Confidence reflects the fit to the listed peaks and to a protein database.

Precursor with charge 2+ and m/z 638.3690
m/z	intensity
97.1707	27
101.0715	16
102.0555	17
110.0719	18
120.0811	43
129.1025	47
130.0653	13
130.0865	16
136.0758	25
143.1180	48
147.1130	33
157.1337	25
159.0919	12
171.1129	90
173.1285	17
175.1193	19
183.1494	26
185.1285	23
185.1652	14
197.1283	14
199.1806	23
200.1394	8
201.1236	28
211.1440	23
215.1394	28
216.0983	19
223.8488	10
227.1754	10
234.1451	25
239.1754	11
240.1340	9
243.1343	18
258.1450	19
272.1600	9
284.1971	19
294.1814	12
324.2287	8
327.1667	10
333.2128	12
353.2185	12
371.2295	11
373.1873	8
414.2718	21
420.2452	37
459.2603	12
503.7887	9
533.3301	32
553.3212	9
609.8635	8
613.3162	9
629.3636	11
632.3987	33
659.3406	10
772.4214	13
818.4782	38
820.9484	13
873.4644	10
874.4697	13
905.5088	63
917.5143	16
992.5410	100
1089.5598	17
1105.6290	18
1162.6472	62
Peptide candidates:
- IGLSSWVLSVSK (0.99)
Modifications: none
Monoisotopic mass: 1274.7234 Da
Explained intensity: 57%
Bond coverage: 11 of 11
From protein: E3 ubiquitin-protein ligase listerin (Ltn1, Q9VW09)
Residues: 1243-1254
Precursor neutral mass: 1274.723 Da
Identified fragments:
129.1025 y(1)-H2O
130.0865 y(1)-NH3
143.1180 a(2)
147.1130 y(1)
159.0919 Imm-W
171.1129 b(2)
173.1285 internal LS-CO
201.1236 internal LS
234.1451 y(2)
240.1340 internal GLS-H2O
258.1450 internal GLS
284.1971 b(3)
333.2128 y(3)
353.2185 b(4)-H2O
371.2295 b(4)
373.1873 internal SWV
420.2452 y(4)
533.3301 y(5)
553.3212 y(10)²⁺
629.3636 precursor-H2O²⁺
632.3987 y(6)
818.4782 y(7)
905.5088 y(8)
992.5410 y(9)
1105.6290 y(10)
1162.6472 y(11)

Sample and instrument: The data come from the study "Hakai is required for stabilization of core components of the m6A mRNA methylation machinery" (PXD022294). The sample under study is from Drosophila melanogaster. Experimental condition: strain: S2R+; material: cells; genotype: control knockdown (lacZ dsRNA). Enzyme: trypsin. Recorded with HCD fragmentation (instrument: Q Exactive Plus).